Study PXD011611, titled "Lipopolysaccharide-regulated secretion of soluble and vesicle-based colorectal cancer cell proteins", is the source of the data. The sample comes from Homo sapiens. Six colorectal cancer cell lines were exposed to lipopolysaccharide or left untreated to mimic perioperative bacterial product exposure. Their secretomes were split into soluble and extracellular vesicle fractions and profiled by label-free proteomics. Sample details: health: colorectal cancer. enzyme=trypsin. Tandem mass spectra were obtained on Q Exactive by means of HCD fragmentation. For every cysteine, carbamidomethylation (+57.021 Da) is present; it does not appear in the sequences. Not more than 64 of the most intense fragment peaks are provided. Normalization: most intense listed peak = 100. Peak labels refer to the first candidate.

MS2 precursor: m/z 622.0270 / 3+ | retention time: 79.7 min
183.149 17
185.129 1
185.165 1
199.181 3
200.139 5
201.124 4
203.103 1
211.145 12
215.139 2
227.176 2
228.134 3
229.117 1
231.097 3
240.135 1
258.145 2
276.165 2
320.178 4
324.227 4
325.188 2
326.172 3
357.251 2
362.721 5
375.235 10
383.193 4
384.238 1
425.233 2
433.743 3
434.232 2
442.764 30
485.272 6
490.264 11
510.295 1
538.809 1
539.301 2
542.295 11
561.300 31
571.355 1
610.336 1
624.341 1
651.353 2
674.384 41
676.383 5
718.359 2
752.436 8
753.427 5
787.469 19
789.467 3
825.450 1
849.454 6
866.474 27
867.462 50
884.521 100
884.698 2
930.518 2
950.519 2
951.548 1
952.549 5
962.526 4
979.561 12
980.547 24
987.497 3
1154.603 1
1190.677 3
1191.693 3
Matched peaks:
183.149 → internal PL-CO
185.129 → internal LA
199.181 → internal LL-CO
201.124 → internal VT
211.145 → internal PL
227.176 → internal LL
228.134 → internal GGL
229.117 → internal LN[Deamidated]
240.135 → b(2)-H2O
258.145 → b(2)
276.165 → y(2)
320.178 → b(7)++
324.227 → internal IPL
325.188 → internal GLGP
326.172 → internal PLN[Deamidated]
375.235 → y(3)
383.193 → internal GPLN[Deamidated]
434.232 → b(9)++
442.764 → y(8)++
485.272 → b(5)
490.264 → y(4)
510.295 → internal PLLAD
539.301 → b(11)++
542.295 → b(6)
561.300 → y(5)
674.384 → y(6)
752.436 → b(8)
787.469 → y(7)
849.454 → b(9)-H2O
867.462 → b(9)
884.521 → y(8)
952.549 → a(10)
962.526 → b(10)-H2O
980.547 → b(10)
1190.677 → b(12)
Plausible peptides:
#1 KEGGLGPLN[Deamidated]IPLLADVTR 70%
#2 KEGGLGPLNIPLLADVTR at M+1 25%
A deamidated peptide is hard to tell from a heavier isotope of the unmodified one.